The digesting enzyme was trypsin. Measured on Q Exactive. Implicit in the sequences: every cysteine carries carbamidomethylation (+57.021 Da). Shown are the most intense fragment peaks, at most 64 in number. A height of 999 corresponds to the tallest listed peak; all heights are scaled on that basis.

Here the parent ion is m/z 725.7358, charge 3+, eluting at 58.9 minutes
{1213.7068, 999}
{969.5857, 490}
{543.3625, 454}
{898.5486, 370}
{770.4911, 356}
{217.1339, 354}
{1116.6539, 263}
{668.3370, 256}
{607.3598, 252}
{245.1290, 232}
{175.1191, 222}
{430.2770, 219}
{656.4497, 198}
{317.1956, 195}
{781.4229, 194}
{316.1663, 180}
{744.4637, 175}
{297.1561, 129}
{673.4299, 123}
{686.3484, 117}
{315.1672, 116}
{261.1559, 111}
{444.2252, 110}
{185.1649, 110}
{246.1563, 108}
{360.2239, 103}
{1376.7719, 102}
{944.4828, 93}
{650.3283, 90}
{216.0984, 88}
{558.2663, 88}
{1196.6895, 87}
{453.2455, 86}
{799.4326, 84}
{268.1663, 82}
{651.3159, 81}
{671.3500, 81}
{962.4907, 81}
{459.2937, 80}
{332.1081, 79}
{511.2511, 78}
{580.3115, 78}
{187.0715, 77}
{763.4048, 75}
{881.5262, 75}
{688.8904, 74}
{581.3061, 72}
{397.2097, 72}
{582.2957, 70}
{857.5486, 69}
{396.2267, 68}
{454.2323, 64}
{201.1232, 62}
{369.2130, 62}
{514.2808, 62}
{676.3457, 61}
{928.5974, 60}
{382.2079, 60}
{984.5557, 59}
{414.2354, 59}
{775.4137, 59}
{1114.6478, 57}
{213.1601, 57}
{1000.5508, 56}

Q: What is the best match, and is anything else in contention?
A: QSVVGGASIYPFAQNILLAAR
Confidence: 99%
Lower-ranked matches: n/a

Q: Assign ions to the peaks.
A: {"175.1191": "y1", "201.1232": "internal SI", "216.0984": "b2", "217.1339": "internal PF-28", "245.1290": "internal PF", "246.1563": "y2", "297.1561": "b3-18", "315.1672": "b3", "316.1663": "internal PFA", "317.1956": "y3", "396.2267": "b4-18", "397.2097": "b4-17", "414.2354": "b4", "430.2770": "y4", "444.2252": "internal PFAQ", "453.2455": "b5-18", "454.2323": "b5-17", "511.2511": "b6-17", "543.3625": "y5", "558.2663": "internal PFAQN", "581.3061": "b7-18", "607.3598": "y11^2+", "656.4497": "y6", "668.3370": "b8-18", "671.3500": "internal PFAQNI", "686.3484": "b8", "688.8904": "y12^2+", "770.4911": "y7", "781.4229": "b9-18", "799.4326": "b9", "881.5262": "y8-17", "898.5486": "y8", "944.4828": "b10-18", "962.4907": "b10", "969.5857": "y9", "1116.6539": "y10", "1196.6895": "y11-17", "1213.7068": "y11", "1376.7719": "y12"}

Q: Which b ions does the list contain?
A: b2, b3, b4, b8, b9 and b10.

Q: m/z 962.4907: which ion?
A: m/z 962.4907: b10, the first 10 residues (QSVVGGASIY), charge 1+.

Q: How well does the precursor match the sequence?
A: Computed m/z 725.7355, giving +0.4 ppm error.